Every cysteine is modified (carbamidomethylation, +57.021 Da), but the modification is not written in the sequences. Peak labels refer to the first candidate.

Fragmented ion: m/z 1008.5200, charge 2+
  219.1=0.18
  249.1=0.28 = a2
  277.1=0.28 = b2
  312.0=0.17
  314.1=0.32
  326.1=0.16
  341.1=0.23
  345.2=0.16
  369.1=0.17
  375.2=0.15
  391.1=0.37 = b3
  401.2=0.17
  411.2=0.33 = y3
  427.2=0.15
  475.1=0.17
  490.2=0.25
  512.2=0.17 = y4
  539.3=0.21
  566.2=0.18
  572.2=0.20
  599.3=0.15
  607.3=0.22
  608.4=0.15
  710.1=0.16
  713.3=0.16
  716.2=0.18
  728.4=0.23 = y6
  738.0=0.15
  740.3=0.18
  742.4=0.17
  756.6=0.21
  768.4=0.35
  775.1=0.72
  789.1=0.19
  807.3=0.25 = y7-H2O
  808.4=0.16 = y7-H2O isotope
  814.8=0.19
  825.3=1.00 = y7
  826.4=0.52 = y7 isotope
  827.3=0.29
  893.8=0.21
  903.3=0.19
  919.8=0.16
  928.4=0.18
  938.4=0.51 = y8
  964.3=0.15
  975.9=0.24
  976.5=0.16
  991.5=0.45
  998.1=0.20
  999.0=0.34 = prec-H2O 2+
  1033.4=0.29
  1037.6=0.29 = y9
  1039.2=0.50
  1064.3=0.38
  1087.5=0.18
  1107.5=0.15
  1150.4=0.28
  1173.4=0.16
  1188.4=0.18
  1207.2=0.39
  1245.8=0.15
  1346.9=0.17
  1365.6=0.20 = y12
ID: YINLM[Oxidation]NTLVLPSETTYK - high, 99%
Modifications: oxidation on M5
Chemical formula: C91H146N20O29S
Explained intensity: 31%
Bond coverage: 9 of 16
Protein: Glycosyl transferase, group 1 (Tery_1099, Q116W0)

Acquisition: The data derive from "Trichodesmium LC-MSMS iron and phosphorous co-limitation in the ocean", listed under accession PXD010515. Sample species: Trichodesmium erythraeum IMS101. Experimental condition: strain: IMS101. Cleavage enzyme: trypsin. The instrument was Orbitrap Fusion. Fragment m/z values are accurate only to about 0.5.